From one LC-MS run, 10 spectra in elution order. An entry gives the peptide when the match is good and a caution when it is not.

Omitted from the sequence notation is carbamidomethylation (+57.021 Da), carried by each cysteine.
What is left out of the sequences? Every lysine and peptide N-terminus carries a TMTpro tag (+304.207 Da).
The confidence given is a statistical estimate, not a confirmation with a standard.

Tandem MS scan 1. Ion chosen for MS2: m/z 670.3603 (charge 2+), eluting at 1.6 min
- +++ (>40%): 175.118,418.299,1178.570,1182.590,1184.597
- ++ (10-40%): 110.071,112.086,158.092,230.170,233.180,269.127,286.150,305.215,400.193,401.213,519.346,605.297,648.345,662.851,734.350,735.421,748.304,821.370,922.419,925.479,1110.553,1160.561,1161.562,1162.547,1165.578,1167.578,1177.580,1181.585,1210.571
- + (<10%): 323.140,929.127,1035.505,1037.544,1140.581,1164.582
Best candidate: LTSESTNQR, confident, 99%
Chemical formula: C48[13C]7H95N15[15N]2O21
Intensity explained: 34%
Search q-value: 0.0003
Species: Homo sapiens
Peak annotations: {"112.086": "imm(R-NH3)", "158.092": "y1-NH3+", "175.118": "y1+", "286.150": "y2-NH3+", "305.215": "cleaved tag", "400.193": "y3-NH3+", "418.299": "b1+", "519.346": "b2+", "605.297": "y5+", "734.350": "y6+", "735.421": "b4+", "821.370": "y7+", "922.419": "y8+", "1037.544": "b7+"}

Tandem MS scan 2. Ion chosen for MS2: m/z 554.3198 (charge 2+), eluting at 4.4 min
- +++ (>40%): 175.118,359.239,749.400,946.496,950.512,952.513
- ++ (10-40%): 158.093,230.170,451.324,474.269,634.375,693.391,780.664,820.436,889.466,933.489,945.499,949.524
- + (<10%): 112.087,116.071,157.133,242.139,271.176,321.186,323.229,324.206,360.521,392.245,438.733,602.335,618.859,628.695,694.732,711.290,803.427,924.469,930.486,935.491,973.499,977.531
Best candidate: SLEDALR, likely, 70%
Peak annotations: {"112.087": "imm(R-NH3)", "158.093": "y1-NH3+", "175.118": "y1+", "271.176": "y2-NH3+", "359.239": "y3+", "392.245": "b1+", "474.269": "y4+", "634.375": "b3+", "749.400": "b4+", "820.436": "b5+"}

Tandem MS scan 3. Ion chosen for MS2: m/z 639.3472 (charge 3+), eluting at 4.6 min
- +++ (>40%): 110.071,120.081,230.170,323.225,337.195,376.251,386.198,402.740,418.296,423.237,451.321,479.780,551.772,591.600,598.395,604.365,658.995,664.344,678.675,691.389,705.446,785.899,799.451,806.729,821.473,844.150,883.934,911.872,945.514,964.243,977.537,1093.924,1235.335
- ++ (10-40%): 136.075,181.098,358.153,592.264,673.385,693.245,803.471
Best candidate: AVESLM(+15.99)AANEEK, possible, 50%
Peak annotations: {"376.251": "b1+", "451.321": "y1+", "604.365": "b3+", "673.385": "b4-H2O+", "691.389": "b4+"}

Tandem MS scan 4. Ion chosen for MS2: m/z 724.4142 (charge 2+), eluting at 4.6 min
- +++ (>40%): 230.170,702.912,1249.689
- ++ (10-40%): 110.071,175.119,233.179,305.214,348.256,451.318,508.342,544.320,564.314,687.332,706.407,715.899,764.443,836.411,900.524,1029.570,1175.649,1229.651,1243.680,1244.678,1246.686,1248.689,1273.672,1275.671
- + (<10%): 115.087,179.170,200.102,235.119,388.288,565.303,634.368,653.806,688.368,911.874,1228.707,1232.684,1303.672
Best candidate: unassigned

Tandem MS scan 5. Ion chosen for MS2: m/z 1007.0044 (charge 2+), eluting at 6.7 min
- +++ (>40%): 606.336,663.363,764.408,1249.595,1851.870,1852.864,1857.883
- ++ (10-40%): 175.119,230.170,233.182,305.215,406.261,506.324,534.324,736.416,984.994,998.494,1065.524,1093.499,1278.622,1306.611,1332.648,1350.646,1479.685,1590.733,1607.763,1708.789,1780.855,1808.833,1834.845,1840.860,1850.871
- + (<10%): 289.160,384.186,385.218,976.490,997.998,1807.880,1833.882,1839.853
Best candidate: TQETPSAQMEGFLNR, confident, 99%
Chemical formula: C79[13C]7H138N22[15N]2O29S
Intensity explained: 57%
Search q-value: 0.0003
Species: Homo sapiens
Peak annotations: {"175.119": "y1+", "289.160": "y2+", "305.215": "cleaved tag", "384.186": "internal PSAQ", "385.218": "y3-NH3+", "406.261": "b1+", "506.324": "a2+", "534.324": "b2+", "606.336": "y5+", "663.363": "b3+", "736.416": "a4+", "764.408": "b4+", "997.998": "precursor-H2O++", "998.494": "precursor-NH3++", "1065.524": "y9+", "1249.595": "y11+", "1278.622": "b9+", "1332.648": "y12-H2O+", "1350.646": "y12+", "1479.685": "y13+", "1590.733": "y14-NH3+", "1607.763": "y14+"}

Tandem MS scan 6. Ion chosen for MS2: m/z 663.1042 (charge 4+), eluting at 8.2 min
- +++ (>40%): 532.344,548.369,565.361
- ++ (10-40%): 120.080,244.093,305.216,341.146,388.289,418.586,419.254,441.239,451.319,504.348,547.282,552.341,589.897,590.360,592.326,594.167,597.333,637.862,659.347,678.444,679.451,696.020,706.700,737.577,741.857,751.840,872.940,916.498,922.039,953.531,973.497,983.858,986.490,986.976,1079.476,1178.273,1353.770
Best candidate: NLPENENNETGLENVINK, probable, 90%
Chemical formula: C100[13C]14H187N27[15N]4O40
Intensity explained: 33%
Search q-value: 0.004
Species: Homo sapiens
Peak annotations: {"305.216": "cleaved tag", "341.146": "internal PEN", "419.254": "b1+", "451.319": "y1+", "504.348": "a2+", "532.344": "b2+", "565.361": "y2+", "637.862": "y9-NH3++", "678.444": "y3+"}

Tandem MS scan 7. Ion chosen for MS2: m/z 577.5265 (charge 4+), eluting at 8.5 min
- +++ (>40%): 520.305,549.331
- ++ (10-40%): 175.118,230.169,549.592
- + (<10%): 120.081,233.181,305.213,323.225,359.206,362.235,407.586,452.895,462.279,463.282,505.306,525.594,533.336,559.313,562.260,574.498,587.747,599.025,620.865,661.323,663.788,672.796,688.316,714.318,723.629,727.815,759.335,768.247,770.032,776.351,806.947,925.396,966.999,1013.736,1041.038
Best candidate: no confident match

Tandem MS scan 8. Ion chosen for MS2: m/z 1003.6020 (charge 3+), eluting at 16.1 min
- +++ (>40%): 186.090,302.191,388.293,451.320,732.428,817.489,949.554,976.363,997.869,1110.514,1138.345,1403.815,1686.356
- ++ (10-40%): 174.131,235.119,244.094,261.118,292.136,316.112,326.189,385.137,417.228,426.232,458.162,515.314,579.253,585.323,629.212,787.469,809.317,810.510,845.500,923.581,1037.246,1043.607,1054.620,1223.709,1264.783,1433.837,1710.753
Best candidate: ANLLEIAPHLSAPLPIMLPVYK, probable, 90%
Chemical formula: C130[13C]14H236N28[15N]4O34S
Intensity explained: 17%
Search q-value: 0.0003
Species: Homo sapiens
Peak annotations: {"451.320": "y1+", "732.428": "b11++", "810.510": "y4+", "845.500": "b5+", "923.581": "y5+", "1043.607": "b17++", "1054.620": "y6+", "1264.783": "y8+"}

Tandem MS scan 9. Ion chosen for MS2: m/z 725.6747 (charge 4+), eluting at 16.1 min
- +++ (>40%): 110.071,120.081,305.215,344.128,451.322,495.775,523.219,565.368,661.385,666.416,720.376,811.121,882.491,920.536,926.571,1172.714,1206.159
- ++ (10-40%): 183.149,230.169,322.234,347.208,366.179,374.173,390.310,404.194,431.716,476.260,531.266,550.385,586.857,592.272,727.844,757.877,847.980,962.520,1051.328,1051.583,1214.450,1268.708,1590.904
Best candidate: LFTFLPLPEIDHIMQLHVK, probable, 90%
Chemical formula: C126[13C]14H221N27[15N]4O32S
Intensity explained: 45%
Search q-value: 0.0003
Species: Homo sapiens
Peak annotations: {"110.071": "imm(H)", "120.081": "imm(F)", "305.215": "cleaved tag", "366.179": "internal IDH", "390.310": "a1+", "451.322": "y1+", "550.385": "y2+", "565.368": "b2+", "586.857": "y7++", "592.272": "internal PEIDH", "666.416": "b3+", "882.491": "y12++", "926.571": "b5+", "1172.714": "y7+", "1590.904": "b11+"}

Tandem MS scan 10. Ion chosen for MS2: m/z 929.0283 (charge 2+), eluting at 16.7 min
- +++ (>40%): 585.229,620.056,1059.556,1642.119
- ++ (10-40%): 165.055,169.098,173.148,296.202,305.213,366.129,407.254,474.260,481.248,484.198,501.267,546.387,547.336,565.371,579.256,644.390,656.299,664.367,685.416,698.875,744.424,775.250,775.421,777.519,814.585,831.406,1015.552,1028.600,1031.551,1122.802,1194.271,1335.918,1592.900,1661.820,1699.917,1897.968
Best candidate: MLDFFTIFSK, probable, 90%
Chemical formula: C77[13C]14H139N13[15N]4O21S
Intensity explained: 15%
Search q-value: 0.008
Species: Homo sapiens
Peak annotations: {"305.213": "cleaved tag", "664.367": "b3+", "685.416": "y3+", "1028.600": "y6-H2O+", "1031.551": "a6+", "1059.556": "b6+"}

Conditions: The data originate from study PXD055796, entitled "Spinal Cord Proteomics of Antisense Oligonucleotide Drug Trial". Sample species: Homo sapiens. Recorded for this sample: run type: fraction series; material: spinal cord tissue; extract: high-pH reversed-phase peptide fraction; fraction: 62. Digestion of the proteins employed trypsin. MS instrument: Orbitrap Astral | fragmentation: HCD.